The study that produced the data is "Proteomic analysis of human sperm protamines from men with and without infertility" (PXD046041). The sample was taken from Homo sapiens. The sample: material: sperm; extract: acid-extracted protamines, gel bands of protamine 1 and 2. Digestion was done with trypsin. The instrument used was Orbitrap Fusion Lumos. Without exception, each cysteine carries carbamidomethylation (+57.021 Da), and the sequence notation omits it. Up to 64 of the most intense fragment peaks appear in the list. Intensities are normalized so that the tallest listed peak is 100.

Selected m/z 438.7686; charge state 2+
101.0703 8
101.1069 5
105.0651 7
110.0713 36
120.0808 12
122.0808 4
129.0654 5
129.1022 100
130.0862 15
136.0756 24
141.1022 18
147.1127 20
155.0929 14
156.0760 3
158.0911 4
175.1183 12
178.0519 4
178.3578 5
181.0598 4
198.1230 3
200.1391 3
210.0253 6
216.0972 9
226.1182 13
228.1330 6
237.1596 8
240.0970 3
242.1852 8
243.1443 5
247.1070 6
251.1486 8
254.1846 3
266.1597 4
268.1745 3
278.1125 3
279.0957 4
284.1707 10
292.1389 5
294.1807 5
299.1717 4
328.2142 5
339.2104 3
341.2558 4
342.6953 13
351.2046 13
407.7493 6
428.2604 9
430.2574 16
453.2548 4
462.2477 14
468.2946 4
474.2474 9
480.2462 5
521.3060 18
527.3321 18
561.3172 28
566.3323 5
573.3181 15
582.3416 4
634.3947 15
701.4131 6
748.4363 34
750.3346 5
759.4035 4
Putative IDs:
1) KNIGLGFK, 0.99
Modifications: none; Formula: C41H69N11O10; Monoisotopic mass: 875.5229 Da; Mass error: -0.3 ppm; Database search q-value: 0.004; Measured neutral mass: 875.523 Da; Cleavage: one end was not made by the enzyme; Order not fixed by the main ion series: G4-L5
Fragment assignments:
101.0703 8 unknown
101.1069 5 a(1)
105.0651 7 unknown
110.0713 36 unknown
120.0808 12 F immonium
122.0808 4 unknown
129.0654 5 unknown
129.1022 100 y(1)-H2O
130.0862 15 y(1)-NH3
136.0756 24 unknown
141.1022 18 unknown
147.1127 20 y(1)
155.0929 14 unknown
156.0760 3 unknown
158.0911 4 unknown
175.1183 12 unknown
178.0519 4 unknown
178.3578 5 unknown
181.0598 4 unknown
198.1230 3 b(4)-H2O(2+)
200.1391 3 unknown
210.0253 6 unknown
216.0972 9 unknown
226.1182 13 b(2)-NH3
228.1330 6 internal GLG
237.1596 8 unknown
240.0970 3 unknown
242.1852 8 unknown
243.1443 5 b(2)
247.1070 6 unknown
251.1486 8 unknown
254.1846 3 unknown
266.1597 4 unknown
268.1745 3 unknown
278.1125 3 unknown
279.0957 4 unknown
284.1707 10 unknown
292.1389 5 unknown
294.1807 5 y(2)
299.1717 4 unknown
328.2142 5 unknown
339.2104 3 unknown
341.2558 4 unknown
342.6953 13 unknown
351.2046 13 y(3)
407.7493 6 unknown
428.2604 9 unknown
430.2574 16 p-NH3(2+)
453.2548 4 unknown
462.2477 14 unknown
468.2946 4 unknown
474.2474 9 unknown
480.2462 5 unknown
521.3060 18 y(5)
527.3321 18 unknown
561.3172 28 unknown
566.3323 5 b(6)-NH3
573.3181 15 unknown
582.3416 4 unknown
634.3947 15 y(6)
701.4131 6 unknown
748.4363 34 y(7)
750.3346 5 unknown
759.4035 4 unknown